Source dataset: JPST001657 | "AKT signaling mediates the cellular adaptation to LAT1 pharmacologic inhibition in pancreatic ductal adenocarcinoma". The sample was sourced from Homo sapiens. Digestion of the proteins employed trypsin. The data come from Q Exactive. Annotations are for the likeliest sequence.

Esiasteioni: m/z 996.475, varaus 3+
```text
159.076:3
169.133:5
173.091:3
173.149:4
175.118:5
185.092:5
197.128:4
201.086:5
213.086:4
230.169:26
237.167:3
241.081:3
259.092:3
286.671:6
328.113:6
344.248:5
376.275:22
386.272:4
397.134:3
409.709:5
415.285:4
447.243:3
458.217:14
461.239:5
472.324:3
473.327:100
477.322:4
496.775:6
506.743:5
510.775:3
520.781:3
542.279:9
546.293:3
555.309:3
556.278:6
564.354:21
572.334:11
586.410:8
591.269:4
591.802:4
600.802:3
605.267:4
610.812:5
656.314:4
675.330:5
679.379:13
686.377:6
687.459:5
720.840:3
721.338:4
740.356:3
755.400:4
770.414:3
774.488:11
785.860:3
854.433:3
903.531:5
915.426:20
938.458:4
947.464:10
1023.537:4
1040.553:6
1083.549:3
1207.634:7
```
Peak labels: 376.275 = y1 +K(tmt), 473.327 = y2 +P, 237.167 = y2(2+), 586.410 = y3 +L, 687.459 = y4 +T, 774.488 = y5 +S, 903.531 = y6 +E, 854.433 = y14(2+), 386.272 = b1 +(tmt)-R, 572.334 = b3 +AD, 286.671 = b3(2+), 686.377 = b4 +N, 605.267 = b8(2+), 555.309 = b3-17, 915.426 = b6-98, 458.217 = b6-98(2+), 506.743 = b7-98(2+), 556.278 = b8-98(2+), 591.802 = b9-98(2+), 656.314 = b10-98(2+), 720.840 = b11-98(2+), 159.076 = int. TG, 169.133 = int. PV-28, 173.091 = int. AE-28, 197.128 = int. PV, 201.086 = int. AE, 241.081 = int. EE-18, 259.092 = int. EE, 230.169 = tag ion, 721.338 = b11-98(2+) isotope
Rank 1: (tmt)-RADNC(cam)S(ph)PVAEEETTGSAESTLPK(tmt), probability 99%
Cleavages seen: 11 of 22
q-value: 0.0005
From protein: Protein TANC1 (TANC1, Q9C0D5)
Location: 265-287
Organism: Homo sapiens
Neutral mass: 2986.403 Da